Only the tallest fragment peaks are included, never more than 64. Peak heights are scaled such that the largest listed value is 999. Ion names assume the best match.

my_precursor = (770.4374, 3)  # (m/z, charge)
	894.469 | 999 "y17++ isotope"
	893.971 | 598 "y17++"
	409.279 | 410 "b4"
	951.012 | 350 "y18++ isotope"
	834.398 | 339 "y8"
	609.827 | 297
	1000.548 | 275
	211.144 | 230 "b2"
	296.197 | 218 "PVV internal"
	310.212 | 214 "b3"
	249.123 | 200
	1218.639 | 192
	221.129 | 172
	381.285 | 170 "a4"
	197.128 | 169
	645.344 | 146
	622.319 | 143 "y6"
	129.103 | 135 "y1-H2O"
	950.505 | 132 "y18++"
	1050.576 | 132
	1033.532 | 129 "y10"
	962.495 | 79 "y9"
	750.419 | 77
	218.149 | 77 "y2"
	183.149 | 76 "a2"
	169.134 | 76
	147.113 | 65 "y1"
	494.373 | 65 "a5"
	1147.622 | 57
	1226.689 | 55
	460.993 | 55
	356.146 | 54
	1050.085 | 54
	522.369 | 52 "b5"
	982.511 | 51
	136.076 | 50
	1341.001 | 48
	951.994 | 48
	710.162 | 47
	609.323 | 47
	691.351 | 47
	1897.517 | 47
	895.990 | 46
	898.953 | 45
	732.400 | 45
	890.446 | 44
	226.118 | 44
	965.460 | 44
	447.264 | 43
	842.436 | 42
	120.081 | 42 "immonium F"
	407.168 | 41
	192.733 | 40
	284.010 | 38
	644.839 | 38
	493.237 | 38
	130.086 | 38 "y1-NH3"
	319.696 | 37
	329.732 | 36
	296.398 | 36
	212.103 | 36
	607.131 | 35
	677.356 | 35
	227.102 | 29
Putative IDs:
1. LPVVLPQSTLNLAKPDFGAEAK as its M+1 isotope: highly likely, 85%
Molecular formula: C106H174N26O31
Bond coverage: 10 of 21
From protein: Serine protease 23 (PRSS23, O95084)
Location: 37-58
Neutral mass: 2308.290 Da (M+1 peak)
Residues whose order the peaks leave open: L1-P2, P6-L12, P15-D16, F17-E20

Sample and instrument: Sample organism: Homo sapiens. Digestion was done with trypsin. Fragmentation was carried out by HCD.